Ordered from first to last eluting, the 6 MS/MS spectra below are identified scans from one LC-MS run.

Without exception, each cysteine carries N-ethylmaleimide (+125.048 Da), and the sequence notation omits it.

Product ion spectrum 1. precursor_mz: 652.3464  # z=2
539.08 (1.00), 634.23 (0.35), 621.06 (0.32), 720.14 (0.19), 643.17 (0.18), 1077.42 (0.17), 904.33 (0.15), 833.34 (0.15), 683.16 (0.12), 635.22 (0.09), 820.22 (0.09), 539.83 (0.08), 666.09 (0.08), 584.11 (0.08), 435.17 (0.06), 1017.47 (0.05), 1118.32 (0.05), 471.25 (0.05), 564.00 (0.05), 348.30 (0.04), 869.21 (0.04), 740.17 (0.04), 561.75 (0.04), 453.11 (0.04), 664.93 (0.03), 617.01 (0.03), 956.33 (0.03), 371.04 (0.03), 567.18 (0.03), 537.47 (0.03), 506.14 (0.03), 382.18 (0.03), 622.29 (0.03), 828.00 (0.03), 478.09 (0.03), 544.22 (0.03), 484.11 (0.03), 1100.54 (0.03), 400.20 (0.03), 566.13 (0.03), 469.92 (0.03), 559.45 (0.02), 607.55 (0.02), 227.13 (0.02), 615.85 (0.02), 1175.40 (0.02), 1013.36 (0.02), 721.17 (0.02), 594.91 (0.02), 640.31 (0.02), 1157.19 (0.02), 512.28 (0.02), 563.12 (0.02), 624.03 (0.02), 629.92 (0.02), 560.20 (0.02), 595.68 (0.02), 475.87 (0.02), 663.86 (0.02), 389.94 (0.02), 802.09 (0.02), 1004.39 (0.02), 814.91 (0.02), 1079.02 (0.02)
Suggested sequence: GQTLAIVGESGSGK
How sure: 0.99
Marked peaks: b4-H2O = 382.18, b4 = 400.20, y5 = 435.17, b5-H2O = 453.11, b5 = 471.25, y6 = 564.00, b6-H2O = 566.13, b6-NH3 = 567.18, b6 = 584.11, y7 = 621.06, prec-H2O^2+ = 643.17, b7-NH3 = 666.09, b7 = 683.16, y8 = 720.14, y8 isotope = 721.17, b8 = 740.17, y9 = 833.34, b9 = 869.21, y10 = 904.33, b10 = 956.33, b11 = 1013.36, y11 = 1017.47, y12 = 1118.32

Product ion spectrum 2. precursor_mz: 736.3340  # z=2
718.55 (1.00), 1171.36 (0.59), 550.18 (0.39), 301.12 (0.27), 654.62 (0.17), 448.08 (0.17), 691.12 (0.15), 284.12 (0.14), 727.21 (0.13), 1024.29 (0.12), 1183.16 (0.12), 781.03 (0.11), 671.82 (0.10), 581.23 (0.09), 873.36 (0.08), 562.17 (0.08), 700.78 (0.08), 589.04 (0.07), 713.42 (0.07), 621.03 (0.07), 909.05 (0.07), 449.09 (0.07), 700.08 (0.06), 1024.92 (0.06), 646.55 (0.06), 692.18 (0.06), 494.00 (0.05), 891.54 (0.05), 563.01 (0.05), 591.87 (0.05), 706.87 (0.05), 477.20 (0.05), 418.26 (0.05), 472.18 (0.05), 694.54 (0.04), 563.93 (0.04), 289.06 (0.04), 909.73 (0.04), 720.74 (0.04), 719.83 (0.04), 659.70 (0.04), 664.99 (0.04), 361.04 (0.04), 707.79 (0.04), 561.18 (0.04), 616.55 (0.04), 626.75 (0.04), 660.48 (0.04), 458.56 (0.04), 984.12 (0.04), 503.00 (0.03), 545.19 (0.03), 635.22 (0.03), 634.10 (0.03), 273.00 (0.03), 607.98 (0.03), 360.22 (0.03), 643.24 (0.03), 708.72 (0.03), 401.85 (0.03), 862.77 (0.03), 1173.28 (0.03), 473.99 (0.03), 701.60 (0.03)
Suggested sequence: YHFDQSIYENR
How sure: 0.99
Marked peaks: a2 = 273.00, y2 = 289.06, b2 = 301.12, b3 = 448.08, b3 isotope = 449.09, b4-H2O = 545.19, y4 = 581.23, y10^2+ = 654.62, b5 = 691.12, b5 isotope = 692.18, prec-H2O^2+ = 727.21, y6 = 781.03, b7-H2O = 873.36, y8 = 1024.29, y9 = 1171.36, b9 = 1183.16

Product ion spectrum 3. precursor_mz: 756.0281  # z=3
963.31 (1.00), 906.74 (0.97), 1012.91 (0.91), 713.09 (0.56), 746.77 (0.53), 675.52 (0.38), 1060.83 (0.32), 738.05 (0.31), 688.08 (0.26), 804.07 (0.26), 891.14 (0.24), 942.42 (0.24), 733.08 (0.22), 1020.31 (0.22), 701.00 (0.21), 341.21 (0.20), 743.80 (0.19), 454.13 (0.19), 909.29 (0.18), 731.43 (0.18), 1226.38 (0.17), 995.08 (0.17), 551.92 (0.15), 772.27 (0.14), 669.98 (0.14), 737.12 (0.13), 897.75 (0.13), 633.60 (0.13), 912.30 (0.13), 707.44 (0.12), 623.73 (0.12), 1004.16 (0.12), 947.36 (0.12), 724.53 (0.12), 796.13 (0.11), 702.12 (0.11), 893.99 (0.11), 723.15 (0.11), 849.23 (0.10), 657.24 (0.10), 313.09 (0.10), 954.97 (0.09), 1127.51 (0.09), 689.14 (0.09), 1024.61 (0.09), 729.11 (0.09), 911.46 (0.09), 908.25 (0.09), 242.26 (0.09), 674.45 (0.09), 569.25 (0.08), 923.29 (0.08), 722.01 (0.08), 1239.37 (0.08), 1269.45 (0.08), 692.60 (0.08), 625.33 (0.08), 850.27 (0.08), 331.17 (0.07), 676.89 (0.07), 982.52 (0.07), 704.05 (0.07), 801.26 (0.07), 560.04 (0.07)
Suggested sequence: GAIVIPHLGASTEESEDNCAK
How sure: 0.99
Marked peaks: a4 = 313.09, b4 = 341.21, b5 = 454.13, y4 = 560.04, b13^2+ = 623.73, y18^3+ = 675.52, b7 or b14^2+ = 688.08, y19^3+ = 713.09, y13^2+ = 733.08, y20^3+ = 737.12, b16^2+ = 796.13, b8 = 801.26, y6 = 804.07, y7 = 891.14, y16^2+ = 906.74, y17^2+ = 963.31, y18^2+ = 1012.91, y8 = 1020.31, b20^2+ = 1060.83

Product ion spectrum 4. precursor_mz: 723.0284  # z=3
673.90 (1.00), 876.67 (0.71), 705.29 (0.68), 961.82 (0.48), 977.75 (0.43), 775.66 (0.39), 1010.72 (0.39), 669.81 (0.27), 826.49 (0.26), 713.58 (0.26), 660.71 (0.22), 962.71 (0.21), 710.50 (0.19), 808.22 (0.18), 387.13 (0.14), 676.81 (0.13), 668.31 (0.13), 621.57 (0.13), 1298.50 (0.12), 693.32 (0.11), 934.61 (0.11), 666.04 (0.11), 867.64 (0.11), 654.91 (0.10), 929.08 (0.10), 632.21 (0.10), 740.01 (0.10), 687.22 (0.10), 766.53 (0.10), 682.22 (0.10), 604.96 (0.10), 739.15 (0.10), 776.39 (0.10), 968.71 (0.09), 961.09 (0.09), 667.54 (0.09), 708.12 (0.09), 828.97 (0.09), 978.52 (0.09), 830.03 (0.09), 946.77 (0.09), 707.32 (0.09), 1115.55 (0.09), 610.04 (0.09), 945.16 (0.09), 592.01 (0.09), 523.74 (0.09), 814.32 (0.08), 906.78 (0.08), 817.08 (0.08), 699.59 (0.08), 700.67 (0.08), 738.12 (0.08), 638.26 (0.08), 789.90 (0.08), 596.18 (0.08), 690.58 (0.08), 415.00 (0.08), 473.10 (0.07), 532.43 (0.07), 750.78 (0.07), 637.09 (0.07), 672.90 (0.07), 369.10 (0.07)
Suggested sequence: FPGLTTPDETYHGIVYTQK
How sure: 0.99
Marked peaks: y10-H2O^2+ = 596.18, y5 = 638.26, y11^2+ = 669.81, y13^2+ = 775.66, y14^2+ = 826.49, y15^2+ = 876.67, y17^2+ = 961.82, y18^2+ = 1010.72

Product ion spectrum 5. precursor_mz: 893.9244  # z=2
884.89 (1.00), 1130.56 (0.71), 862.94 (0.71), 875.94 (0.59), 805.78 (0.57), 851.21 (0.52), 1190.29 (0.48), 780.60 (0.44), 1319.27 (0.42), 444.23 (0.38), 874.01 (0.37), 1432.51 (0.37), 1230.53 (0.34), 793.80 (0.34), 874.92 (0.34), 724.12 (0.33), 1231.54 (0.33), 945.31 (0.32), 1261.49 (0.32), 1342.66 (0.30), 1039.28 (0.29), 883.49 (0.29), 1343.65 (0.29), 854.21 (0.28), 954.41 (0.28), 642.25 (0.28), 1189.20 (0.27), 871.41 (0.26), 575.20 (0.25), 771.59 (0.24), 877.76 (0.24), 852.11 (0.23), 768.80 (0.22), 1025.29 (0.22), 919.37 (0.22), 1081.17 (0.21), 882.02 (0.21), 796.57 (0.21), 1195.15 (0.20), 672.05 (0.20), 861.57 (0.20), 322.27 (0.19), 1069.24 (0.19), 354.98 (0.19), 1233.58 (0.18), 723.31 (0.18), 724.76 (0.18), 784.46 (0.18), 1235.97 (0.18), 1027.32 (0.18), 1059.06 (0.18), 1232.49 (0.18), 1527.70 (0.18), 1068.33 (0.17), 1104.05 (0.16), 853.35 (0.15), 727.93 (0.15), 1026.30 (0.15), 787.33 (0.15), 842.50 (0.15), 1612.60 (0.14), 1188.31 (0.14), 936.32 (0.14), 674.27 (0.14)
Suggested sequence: YSFQMANASDEVGIVR
How sure: 0.99
Marked peaks: y4 = 444.23, y14^2+ = 768.80, y7 = 787.33, b7 = 842.50, prec-H2O^2+ = 884.89, y9 = 945.31, y11 = 1130.56, y12 = 1261.49, b15 = 1612.60

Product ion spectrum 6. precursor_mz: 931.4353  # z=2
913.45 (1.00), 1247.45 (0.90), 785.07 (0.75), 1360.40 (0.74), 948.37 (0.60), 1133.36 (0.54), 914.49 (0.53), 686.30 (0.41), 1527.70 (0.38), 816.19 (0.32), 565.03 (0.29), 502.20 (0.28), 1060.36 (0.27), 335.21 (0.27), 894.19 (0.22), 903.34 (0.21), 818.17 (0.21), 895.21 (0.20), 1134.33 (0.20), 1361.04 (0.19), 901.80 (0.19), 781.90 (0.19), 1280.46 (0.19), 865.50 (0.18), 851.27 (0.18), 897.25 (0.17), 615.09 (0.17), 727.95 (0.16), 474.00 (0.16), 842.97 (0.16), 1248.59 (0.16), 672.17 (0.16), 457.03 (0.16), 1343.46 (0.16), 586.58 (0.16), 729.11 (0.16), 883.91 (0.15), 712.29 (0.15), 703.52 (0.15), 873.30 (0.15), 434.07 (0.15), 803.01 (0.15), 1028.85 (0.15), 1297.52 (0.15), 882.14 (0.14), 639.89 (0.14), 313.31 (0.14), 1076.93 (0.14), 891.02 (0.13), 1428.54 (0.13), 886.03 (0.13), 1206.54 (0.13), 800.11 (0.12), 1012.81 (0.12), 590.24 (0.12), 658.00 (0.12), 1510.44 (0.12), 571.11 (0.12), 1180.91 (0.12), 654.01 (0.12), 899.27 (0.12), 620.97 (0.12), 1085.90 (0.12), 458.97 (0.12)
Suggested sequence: AADMILNGQYGYMVGMK
How sure: 0.99
Marked peaks: y3 = 335.21, y4 = 434.07, b5 = 502.20, y5 = 565.03, b6 = 615.09, b7-NH3 = 712.29, y7 = 785.07, y14^2+ = 803.01, b9-NH3 = 897.25, y8 = 948.37, b10-NH3 = 1060.36, y10 = 1133.36, y11 = 1247.45, y11 isotope = 1248.59, b12-NH3 = 1280.46, b12 = 1297.52, y12-NH3 = 1343.46, y12 = 1360.40, b13 = 1428.54, b14 = 1527.70

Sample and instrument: Cleaved with trypsin. Instrument used: Orbitrap Fusion Lumos. Fragmentation used: CID. Fragments were measured at unit resolution, so match them within 0.5 m/z.